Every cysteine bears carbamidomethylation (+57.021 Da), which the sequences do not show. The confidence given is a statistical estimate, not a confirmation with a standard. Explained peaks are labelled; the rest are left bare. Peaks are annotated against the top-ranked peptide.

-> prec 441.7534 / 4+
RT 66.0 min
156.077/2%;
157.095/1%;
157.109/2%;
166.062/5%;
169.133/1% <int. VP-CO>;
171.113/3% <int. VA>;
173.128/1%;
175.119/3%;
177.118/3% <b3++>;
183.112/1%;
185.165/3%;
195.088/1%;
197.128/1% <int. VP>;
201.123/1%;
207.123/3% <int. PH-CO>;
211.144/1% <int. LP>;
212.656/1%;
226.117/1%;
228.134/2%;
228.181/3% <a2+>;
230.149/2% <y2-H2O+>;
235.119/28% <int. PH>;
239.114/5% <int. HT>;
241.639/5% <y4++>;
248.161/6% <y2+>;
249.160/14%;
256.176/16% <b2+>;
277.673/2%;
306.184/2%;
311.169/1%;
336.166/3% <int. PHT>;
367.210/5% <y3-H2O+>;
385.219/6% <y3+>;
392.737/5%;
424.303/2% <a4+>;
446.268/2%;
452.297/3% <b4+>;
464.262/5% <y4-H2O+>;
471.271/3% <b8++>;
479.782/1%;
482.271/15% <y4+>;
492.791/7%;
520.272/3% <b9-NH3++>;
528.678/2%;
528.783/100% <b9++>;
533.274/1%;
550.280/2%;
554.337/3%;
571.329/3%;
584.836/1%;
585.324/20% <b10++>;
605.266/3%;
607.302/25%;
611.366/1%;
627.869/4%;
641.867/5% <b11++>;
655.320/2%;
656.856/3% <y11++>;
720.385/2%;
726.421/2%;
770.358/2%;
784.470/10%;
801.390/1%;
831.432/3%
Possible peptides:
  RVPVAFRDDLLPHTK 99%
Elemental formula: C80H130N24O21; Monoisotopic mass: 1762.9842 Da; Error: +0.1 ppm; Cleavages seen: 9 of 14; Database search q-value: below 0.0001; Protein: Thiol:disulfide interchange protein (dsbA, Q1LS92); Position in protein: 83-97; Species: Cupriavidus metallidurans; Neutral mass: 1762.984 Da

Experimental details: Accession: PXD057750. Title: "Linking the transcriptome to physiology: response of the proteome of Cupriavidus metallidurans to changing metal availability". Species of origin: Cupriavidus metallidurans CH34. Experimental condition: medium: Tris-buffered mineral salt medium with sodium gluconate. Protease used: trypsin. Fragmentation: HCD; instrument: Orbitrap Exploris 480.